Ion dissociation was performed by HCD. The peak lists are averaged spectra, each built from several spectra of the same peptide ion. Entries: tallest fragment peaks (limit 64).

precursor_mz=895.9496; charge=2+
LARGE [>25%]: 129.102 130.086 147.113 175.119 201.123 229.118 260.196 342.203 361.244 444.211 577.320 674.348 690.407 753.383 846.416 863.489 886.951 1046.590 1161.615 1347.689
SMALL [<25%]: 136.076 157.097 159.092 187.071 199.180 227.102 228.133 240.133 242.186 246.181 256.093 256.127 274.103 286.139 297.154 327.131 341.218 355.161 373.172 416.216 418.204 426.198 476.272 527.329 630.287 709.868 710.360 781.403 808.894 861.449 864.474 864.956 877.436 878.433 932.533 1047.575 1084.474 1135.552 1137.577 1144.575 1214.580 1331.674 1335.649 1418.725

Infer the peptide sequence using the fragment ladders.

With m/z 895.9496 and charge 2+, the precursor has a neutral mass of 1789.885 Da.

y-ion series, C-terminus onward, starting at 19.018 (water plus a proton):
y1 147.113: +128.095 = K
y2 260.196: +113.083 = L/I
y3 361.244: +101.048 = T
y4 476.272: +115.028 = D
y5 577.320: +101.048 = T
y6 690.407: +113.087 = L/I
y8 932.533: +242.126 = a gap that could be E + L/I, or K + N
y9 1046.590: +114.057 = N
y10 1161.615: +115.025 = D
y11 1347.689: +186.074 = W
y12 1418.725: +71.036 = A
MH+ exceeds the last y ion by 372.17, corresponding to a gap consistent with W + W

Reading the b ions from the N-terminus, with a proton (1.007) as the start:
b? 157.097: +156.090 = a gap that could be R, or G + V
b? 286.139: +129.042 = E
b? 373.172: +87.033 = S
b? 444.211: +71.039 = A
b? 630.287: +186.076 = W
b? 1214.580: +584.293 = unidentified residues

From these steps alone: {156.090}ESAWDN{242.126}LTDTLK. Any L could be I.

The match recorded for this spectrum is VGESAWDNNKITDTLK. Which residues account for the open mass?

VG weighs 156.090, for the gap of 156.090.
NK weighs 242.138, for the gap of 242.126.
The peptide's calculated mass is 1789.885 Da.

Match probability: 99%
Marked peaks:
129.10	a2
147.11	y1
1161.62	y10
886.95	precursor-H2O 2+
1347.69	y11
577.32	y5
361.24	y3
753.38	y13 2+
130.09	y1-NH3
690.41	y6
674.35	y11 2+
846.42	y15 2+
1046.59	y9
260.20	y2
444.21	b5
286.14	b3
274.10	int GES
157.10	b2
476.27	y4
159.09	immonium W
709.87	y12 2+
710.36	y12 2+ iso1
630.29	b6
932.53	y8
187.07	int GE
1418.73	y12
256.09	int GES-H2O
1214.58	b11
426.20	b5-H2O
355.16	b4-H2O
1084.47	b10-NH3
416.22	a5
808.89	y14-H2O 2+
242.19	y2-H2O
1144.58	y10-NH3
373.17	b4